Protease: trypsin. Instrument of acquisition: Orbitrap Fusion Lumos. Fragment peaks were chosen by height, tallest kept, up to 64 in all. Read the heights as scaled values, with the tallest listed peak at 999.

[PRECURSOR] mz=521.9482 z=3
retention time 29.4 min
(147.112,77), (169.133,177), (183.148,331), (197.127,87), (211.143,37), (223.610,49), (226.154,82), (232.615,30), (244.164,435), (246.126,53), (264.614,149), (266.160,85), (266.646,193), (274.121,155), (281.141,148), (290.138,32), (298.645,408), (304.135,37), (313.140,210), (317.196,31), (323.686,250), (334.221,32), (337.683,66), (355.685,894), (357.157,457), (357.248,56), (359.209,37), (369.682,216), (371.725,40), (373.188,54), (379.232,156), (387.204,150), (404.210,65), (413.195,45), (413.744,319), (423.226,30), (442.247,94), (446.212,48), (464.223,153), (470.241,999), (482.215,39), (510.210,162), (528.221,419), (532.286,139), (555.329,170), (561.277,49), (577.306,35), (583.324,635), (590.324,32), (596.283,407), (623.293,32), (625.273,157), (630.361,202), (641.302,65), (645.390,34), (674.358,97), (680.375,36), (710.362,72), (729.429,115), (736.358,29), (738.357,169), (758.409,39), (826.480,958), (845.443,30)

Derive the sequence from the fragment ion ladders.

The neutral mass of the precursor (m/z 521.9482, 3+) is 1562.823 Da.

From a start of water plus a proton (19.018), the y ions read from the C-terminal end:
y1 147.112: +128.094 = K
y2 244.164: +97.052 = P
y3 357.248: +113.084 = L/I
y5 630.361: +273.113 = a gap, perhaps C(+57.02) + L/I, or S + W
y6 729.429: +99.068 = V
y7 826.480: +97.051 = P
Last y ion to whole peptide (MH+): 737.35 = a gap of unknown composition

b series, N-terminal residue first, counted from a proton (1.007):
b2 266.160: +265.153 = a gap, perhaps H + K
b3 413.195: +147.035 = M(+15.99)
b4 528.221: +115.026 = D
b5 625.273: +97.052 = P
b6 738.357: +113.084 = L/I

The steps fix [265.153]M(+15.99)DPLPV[273.113]LPK, where a mass stands for residues that they leave open. I and L are not distinguished.

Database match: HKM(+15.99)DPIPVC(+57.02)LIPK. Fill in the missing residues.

265.153 = HK (calculated 265.154)
273.113 = C(+57.02)L (calculated 273.115)
Total: 1562.831 Da calculated, 1562.823 Da from the precursor.

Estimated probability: 0.99
Assignments: 147.112 = y1, 244.164 = y2, 357.248 = y3, 630.361 = y5, 729.429 = y6, 826.480 = y7, 413.744 = y7^2, 266.160 = b2, 413.195 = b3, 528.221 = b4, 264.614 = b4^2, 625.273 = b5, 313.140 = b5^2, 738.357 = b6, 369.682 = b6^2, 226.154 = y2-18, 464.223 = b4-64, 510.210 = b4-18, 561.277 = b5-64, 304.135 = b5-18^2, 674.358 = b6-64, 710.362 = a6, 357.157 = internal PVC(+57.02), 373.188 = internal VC(+57.02)L, 387.204 = internal C(+57.02)LI, 470.241 = internal IPVC(+57.02), 583.324 = internal PVC(+57.02)LI, 680.375 = internal PIPVC(+57.02)L